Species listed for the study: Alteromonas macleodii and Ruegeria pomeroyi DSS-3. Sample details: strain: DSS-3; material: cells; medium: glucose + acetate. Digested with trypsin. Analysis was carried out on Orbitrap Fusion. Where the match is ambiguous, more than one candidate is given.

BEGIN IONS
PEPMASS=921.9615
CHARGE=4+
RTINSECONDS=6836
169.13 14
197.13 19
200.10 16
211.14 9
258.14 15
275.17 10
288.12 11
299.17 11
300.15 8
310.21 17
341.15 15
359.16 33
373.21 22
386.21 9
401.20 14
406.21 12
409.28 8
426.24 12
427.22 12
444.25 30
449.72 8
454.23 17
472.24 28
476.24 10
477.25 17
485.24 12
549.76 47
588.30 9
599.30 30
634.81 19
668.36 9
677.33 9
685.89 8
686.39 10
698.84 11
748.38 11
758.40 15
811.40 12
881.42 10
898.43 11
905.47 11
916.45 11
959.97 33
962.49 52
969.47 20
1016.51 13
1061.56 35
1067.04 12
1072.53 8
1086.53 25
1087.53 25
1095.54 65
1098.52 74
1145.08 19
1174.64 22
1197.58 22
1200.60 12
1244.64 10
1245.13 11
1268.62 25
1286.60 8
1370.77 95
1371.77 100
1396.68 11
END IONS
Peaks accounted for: y2 275.17, y3 406.21, y4 477.25, y6 677.33, y17++ 916.45, y18++ 959.97, y19++ 1016.51, y20++ 1067.04, y21++ 1095.54, y22++ 1145.08, b4 386.21, b8 811.40, b9 898.43, b9++ 449.72, b10 969.47, b10++ 485.24, b11 1098.52, b11++ 549.76, b12 1197.58, b12++ 599.30, b13 1268.62, b13++ 634.81, b14 1396.68, b14++ 698.84, b15++ 748.38, y2-NH3 258.14, y23-NH3++ 1200.60, b10-H2O++ 476.24, internal PV-CO 169.13, internal PV 197.13, internal AQ 200.10, internal SAE 288.12, internal VAQ 299.17, internal AEV 300.15, internal TISA 373.21
ID: AASRPVNDSAEVAQVGTISANGESEIGRQIAEAMQK, probable, 90%
Mods: none; Monoisotopic mass: 3683.8173 Da; Error: -0.1 ppm; Cleavages seen: 17 of 35; Protein: Chaperonin GroEL (groEL, Q5LV15); Protein positions: 133-168; Measured neutral mass: 3683.817 Da; Stretches of unproven order: A1-R4, P5-D8, A20-I30, A31-E32, Q35-K36